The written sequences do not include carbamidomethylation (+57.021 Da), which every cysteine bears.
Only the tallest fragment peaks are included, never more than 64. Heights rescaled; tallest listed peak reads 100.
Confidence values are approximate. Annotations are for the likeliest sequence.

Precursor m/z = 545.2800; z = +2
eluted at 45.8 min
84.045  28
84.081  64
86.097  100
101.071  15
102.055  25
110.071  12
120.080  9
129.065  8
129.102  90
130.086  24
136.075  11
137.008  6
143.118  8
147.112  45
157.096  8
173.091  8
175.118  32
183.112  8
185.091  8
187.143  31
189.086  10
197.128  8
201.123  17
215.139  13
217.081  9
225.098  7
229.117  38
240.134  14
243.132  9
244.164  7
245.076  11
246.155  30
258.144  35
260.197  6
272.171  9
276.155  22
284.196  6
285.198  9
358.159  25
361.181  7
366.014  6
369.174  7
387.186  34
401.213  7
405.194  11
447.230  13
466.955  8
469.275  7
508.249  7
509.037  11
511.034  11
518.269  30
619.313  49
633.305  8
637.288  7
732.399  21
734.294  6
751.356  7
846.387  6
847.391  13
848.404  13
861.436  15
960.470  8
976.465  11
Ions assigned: 86.097 immonium L/I | 175.118 y1 | 201.123 a2 | 229.117 b2 | 246.155 y2 | 358.159 b3 | 447.230 y4 | 518.269 y5 | 619.313 y6 | 732.399 y7 | 861.436 y8 | 976.465 y9
Best hit: LDQ(deam)LTANSAR
Reliability: very high, 99%
Mods: deamidation on Q3
Formula: C44H76N14O18
Calculated monoisotopic mass: 1088.5462 Da
Bond coverage: 8 of 9
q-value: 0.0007
Source protein: Glial fibrillary acidic protein (GFAP, A0A1D5QDR4)
Location: 127-136
Taxon: Macaca mulatta
Precursor neutral mass: 1088.545 Da

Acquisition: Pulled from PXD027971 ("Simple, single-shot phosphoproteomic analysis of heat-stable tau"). The study's record names Macaca mulatta and Rattus norvegicus. Experimental condition: material: dorsolateral prefrontal cortex; time: 15.5 years of age; age group: young; extract: heat-stable fraction, total lysate (unenriched). Proteolysis: trypsin. Run on Q Exactive.